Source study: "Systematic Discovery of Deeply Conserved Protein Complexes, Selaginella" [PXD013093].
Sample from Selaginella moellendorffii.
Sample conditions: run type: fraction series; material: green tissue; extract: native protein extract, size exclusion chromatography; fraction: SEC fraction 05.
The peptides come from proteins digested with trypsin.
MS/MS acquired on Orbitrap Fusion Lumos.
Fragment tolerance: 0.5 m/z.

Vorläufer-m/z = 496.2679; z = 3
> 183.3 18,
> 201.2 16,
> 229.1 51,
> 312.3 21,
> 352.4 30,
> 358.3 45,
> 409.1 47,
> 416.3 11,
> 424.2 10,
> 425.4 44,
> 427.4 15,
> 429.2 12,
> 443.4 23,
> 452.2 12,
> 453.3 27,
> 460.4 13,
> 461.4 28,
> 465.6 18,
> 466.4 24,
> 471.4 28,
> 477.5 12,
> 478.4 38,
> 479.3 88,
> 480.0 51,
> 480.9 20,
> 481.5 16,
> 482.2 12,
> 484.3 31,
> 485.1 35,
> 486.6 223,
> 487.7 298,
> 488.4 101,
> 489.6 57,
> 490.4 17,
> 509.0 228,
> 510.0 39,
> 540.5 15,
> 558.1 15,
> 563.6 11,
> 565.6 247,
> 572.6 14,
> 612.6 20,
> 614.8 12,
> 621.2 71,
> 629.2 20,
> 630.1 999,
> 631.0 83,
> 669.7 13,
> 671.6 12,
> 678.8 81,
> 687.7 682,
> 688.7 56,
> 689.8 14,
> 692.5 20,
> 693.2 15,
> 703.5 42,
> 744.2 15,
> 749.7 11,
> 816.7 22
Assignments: y2 +HR at 312.3, y3 +L at 425.4, y5 +DY at 703.5, y5^2 at 352.4, y6 +L at 816.7, y6^2 at 409.1, y8^2 +SL at 509.0, y9^2 +I at 565.6, y10^2 +E at 630.1, y11^2 +D at 687.7, b2 +LD at 229.1, b3 +E at 358.3, b4 +I at 471.4, y11-H2O^2 or y11-NH3^2 at 678.8
First choice: LDEISLLDYLHR - 99%
Calculated mass: 1485.7827 Da
Mass error: -0.6 ppm
Observed mass: 1485.782 Da